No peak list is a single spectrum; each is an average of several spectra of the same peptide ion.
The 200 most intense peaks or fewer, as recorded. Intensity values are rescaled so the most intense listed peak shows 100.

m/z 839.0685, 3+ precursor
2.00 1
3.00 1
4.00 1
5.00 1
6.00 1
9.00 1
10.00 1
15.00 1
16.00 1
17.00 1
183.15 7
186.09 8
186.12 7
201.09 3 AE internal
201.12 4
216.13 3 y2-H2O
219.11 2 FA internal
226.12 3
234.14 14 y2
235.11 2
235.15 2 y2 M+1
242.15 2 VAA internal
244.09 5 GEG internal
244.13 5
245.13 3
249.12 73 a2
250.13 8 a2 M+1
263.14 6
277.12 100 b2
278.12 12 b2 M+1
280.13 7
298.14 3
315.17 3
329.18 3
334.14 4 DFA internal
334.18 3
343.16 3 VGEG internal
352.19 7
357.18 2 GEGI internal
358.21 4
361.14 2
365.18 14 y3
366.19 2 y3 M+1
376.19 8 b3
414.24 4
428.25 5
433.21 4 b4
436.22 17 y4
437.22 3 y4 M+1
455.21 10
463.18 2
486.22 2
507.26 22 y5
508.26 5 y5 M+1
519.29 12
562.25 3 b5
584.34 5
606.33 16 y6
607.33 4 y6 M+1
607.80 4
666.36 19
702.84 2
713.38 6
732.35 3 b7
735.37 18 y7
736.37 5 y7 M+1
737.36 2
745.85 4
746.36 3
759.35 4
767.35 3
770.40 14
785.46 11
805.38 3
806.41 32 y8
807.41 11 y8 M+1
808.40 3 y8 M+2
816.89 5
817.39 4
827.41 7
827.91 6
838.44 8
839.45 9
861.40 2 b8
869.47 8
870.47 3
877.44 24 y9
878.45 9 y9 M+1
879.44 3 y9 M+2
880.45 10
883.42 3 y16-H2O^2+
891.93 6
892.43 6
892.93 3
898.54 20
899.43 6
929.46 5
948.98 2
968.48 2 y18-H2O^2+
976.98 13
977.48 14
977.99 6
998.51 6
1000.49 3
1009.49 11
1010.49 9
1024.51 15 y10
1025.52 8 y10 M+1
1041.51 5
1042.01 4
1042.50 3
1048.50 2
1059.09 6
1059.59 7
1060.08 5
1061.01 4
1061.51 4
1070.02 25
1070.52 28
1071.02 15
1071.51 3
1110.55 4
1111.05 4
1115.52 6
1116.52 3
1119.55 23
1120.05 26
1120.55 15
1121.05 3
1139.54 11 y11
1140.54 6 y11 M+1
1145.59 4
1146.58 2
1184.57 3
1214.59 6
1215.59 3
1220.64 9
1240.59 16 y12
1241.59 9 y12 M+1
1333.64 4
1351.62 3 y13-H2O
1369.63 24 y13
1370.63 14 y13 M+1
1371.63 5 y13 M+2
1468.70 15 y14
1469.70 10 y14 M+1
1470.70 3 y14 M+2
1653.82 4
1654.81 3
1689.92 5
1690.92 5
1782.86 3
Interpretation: FEVGEGIEK[Carboxymethyl]VETDFAAEVAAMSK
Estimated confidence: almost certain, 99%
Elemental formula: C110H171N25O40S; Explained intensity: 49%; Cleavages seen: 19 of 22; From protein: Elongation factor Ts (tsf, P0A6P1); Organism: Escherichia coli; Stretches of unproven order: F1-E2, G6-I7, S22-K23

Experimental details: Origin (species): Escherichia coli. Dissociation method: HCD.